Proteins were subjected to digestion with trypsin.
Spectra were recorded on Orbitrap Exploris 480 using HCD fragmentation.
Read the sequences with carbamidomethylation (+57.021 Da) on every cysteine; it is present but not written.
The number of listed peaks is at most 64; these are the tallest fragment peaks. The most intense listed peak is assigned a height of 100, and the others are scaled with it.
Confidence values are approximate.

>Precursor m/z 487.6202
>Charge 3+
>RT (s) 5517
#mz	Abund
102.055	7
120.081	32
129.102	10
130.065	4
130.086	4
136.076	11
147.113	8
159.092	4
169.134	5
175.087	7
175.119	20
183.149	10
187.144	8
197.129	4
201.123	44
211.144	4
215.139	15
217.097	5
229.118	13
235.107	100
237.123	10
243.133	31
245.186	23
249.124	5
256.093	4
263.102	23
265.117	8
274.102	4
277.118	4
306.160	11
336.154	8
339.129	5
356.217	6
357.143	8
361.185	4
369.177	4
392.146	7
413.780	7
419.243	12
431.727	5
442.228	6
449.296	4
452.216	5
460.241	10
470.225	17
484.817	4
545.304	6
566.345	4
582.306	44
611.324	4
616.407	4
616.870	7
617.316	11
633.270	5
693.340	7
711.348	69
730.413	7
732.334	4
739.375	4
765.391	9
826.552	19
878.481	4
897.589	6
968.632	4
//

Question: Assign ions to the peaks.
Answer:
* 136.076 = imm Y
* 175.119 = y1
* 201.123 = a2
* 229.118 = b2
* 413.780 = y7²⁺
* 449.296 = y8²⁺
* 484.817 = y9²⁺
* 566.345 = y10²⁺
* 616.407 = y5
* 616.870 = y11²⁺
* 826.552 = y7
* 897.589 = y8
* 968.632 = y9

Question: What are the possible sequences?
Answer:
#1 DLTYAAPLKVTLR	confident, 99%
Probably mixed in: DFEYLMR (2+, m/z 487.23): b2 263.102, y2 306.160, b3 392.146, y3 419.243, y4 582.306, y5 711.348